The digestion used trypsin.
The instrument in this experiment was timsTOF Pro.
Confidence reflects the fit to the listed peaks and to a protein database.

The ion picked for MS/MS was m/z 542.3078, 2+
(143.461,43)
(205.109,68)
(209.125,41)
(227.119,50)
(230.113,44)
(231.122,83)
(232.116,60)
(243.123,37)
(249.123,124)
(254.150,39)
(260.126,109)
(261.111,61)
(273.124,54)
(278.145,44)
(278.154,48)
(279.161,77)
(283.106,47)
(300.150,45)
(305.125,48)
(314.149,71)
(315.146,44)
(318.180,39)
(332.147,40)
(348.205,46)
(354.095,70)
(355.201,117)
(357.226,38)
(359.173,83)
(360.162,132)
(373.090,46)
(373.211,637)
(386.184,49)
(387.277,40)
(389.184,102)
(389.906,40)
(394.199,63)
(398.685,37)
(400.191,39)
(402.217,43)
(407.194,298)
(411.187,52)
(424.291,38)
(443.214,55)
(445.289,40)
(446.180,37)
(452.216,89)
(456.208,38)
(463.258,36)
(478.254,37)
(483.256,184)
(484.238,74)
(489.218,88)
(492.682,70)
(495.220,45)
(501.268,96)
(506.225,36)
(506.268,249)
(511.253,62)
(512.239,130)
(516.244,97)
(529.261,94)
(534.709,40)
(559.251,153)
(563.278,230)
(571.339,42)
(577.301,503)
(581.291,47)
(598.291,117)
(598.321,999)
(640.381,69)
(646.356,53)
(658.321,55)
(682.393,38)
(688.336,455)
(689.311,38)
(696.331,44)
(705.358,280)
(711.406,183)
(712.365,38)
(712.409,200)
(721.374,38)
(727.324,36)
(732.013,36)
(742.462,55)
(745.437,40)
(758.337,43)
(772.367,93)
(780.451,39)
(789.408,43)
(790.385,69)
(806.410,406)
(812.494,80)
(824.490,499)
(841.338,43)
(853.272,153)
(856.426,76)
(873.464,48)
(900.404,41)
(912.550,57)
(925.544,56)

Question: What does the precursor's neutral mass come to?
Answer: Neutral mass: 1082.601 Da; formula: (m/z − 1.00728) × 2.

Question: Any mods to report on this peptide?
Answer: Yes, record carbamidomethylation on the N-terminus.

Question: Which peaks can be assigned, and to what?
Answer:
mz,ion
501.268,y4
598.321,y5 +P
824.490,y7 +IL
925.544,y8 +T
260.126,b2 +[Carbamidomethyl]-TT
373.211,b3 +I
711.406,b6 +LPQ
483.256,y4-H2O
484.238,y4-NH3
581.291,y5-NH3
355.201,b3-H2O
452.216,int. PQPE

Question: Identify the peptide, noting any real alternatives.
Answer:
1. [Carbamidomethyl]-TTILPQPEK: 85%

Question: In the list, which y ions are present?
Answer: y4, y5, y7 and y8.

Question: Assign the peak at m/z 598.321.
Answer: The peak at m/z 598.321 belongs to y5, i.e. the last 5 residues (PQPEK), charge 1+.

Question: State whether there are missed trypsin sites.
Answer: No.